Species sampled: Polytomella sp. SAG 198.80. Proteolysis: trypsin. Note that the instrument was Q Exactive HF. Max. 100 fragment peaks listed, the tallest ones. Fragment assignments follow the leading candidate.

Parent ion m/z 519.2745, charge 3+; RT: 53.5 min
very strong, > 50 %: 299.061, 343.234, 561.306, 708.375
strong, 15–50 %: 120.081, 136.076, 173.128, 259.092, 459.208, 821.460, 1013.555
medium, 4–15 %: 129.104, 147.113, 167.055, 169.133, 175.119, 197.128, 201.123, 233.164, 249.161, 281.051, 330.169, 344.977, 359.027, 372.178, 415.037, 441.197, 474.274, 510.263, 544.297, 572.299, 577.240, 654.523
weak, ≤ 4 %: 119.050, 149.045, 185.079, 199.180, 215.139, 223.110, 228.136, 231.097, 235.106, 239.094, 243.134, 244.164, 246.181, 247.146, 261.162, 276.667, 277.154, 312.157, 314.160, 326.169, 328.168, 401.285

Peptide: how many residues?
13 residues long.

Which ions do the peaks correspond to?
ion	m/z
y1 +K	147.113
y2 +V	246.181
y3 +P	343.234
y4 +M	474.274
y5 +S	561.306
y6 +F	708.375
y7 +L	821.460
b2 +SL	201.123
b3 +E	330.169
b4 +E	459.208
b3-H2O	312.157
b4-H2O	441.197
a2	173.128
int. PV-CO	169.133
int. PV	197.128
int. LE-CO	215.139
int. EE-CO	231.097
int. LF-CO	233.164
int. FS	235.106
int. LE	243.134
int. IY-CO	249.161
int. EE	259.092
int. LF	261.162
int. IY	277.154
int. MPV	328.168
int. LEE	372.178
F immonium	120.081
Y immonium	136.076

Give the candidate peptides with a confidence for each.
SLEEIYLFSMPVK
Probability: 0.99

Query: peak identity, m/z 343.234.
Assignment for m/z 343.234: y3, i.e. the last 3 residues (PVK), charge 1+.

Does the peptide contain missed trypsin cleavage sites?
No missed cleavages.